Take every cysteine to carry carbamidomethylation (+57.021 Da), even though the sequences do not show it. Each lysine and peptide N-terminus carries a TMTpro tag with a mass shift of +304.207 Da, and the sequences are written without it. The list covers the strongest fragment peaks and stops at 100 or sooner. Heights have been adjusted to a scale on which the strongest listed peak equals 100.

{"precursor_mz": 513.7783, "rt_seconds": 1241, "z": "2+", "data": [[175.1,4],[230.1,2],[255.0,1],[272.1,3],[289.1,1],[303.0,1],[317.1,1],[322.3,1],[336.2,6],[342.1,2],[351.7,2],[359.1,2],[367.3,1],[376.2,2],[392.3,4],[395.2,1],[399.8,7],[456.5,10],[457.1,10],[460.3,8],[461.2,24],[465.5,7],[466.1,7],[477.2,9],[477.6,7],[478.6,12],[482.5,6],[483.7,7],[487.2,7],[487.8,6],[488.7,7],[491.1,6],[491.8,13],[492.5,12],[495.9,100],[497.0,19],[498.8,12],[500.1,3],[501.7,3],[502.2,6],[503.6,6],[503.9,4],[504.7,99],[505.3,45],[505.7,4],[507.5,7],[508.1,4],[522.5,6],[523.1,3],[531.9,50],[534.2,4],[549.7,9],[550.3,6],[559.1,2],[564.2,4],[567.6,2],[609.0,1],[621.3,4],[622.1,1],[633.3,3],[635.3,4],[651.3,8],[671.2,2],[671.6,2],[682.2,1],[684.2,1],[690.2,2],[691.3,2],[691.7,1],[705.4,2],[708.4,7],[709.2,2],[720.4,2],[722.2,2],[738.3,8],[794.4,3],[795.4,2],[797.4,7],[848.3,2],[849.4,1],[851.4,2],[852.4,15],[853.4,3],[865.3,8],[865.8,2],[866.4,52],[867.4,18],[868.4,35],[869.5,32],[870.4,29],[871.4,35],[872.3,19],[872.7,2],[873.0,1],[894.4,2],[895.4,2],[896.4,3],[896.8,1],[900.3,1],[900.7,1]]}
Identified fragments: y1 +R = 175.1; y3 +SN = 376.2; y4 +T = 477.2; y5 +S = 564.2; y6 +A = 635.3; b1 +S = 392.3; b3 +AS = 550.3; b4 +T = 651.3; b5 +S = 738.3; b6 +N = 852.4; y2-17 = 272.1; y4-17 = 460.3; b4-18 = 633.3; b5-18 = 720.4; precursor-18^2 = 504.7; b6 isotope = 853.4
Candidate: SASTSNR
Confidence: very high
Modified residues: only the fixed ones
Molecular formula: C34[13C]7H72N12[15N]2O16
Calculated monoisotopic mass: 1025.5426 Da
Share of listed intensity explained: 20%
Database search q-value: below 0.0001
Source protein: 3-isopropylmalate dehydratase large subunit (leuC, A0ABY3WIP8)
Order not shown by the fragments: none

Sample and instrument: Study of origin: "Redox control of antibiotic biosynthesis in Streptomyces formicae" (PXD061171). In terms of species, the sample is from Streptomyces formicae. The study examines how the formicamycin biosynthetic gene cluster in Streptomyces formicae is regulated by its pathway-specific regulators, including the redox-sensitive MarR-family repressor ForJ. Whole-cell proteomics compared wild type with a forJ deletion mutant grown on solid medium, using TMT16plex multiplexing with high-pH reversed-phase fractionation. Cleavage enzyme: trypsin. Spectra from Orbitrap Eclipse, fragmentation method CID. MS2 resolution: low (0.5 m/z tolerance).